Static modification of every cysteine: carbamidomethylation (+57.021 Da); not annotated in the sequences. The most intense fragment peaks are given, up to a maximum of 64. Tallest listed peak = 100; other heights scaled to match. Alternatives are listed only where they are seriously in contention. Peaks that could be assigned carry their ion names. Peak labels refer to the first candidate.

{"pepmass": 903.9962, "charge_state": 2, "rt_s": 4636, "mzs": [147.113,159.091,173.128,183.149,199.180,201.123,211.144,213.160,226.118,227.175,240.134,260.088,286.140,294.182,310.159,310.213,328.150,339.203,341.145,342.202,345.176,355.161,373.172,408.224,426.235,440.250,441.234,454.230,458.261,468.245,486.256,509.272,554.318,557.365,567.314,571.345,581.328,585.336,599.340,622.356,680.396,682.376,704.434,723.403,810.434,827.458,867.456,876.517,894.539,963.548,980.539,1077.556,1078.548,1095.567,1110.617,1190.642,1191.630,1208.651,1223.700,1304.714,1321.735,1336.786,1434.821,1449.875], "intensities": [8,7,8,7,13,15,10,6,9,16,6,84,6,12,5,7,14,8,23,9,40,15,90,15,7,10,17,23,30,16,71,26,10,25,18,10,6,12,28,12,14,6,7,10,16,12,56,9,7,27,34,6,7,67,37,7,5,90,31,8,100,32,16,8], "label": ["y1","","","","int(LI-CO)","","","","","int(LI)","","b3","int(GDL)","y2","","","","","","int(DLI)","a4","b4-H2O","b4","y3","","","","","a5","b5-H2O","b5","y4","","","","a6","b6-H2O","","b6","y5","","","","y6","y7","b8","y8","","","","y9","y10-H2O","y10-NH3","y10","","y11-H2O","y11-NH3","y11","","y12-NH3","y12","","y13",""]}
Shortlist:
1) SGDLIIIDLGSTLTNFK (near certain)
Explained intensity: 69%; Precursor neutral mass: 1805.978 Da

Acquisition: The sample was sourced from Drosophila melanogaster. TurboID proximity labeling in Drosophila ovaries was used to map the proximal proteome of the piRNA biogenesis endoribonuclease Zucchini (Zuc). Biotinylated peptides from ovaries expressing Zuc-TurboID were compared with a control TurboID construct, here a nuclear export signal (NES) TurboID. Recorded for this sample: material: ovary; genotype: transgenic Zucchini-TurboID; treatment: bait: Zucchini-TurboID; extract: streptavidin-enriched biotinylated peptides. The digestion used trypsin. Mass spectrometer: Orbitrap Eclipse. Fragmentation method: HCD.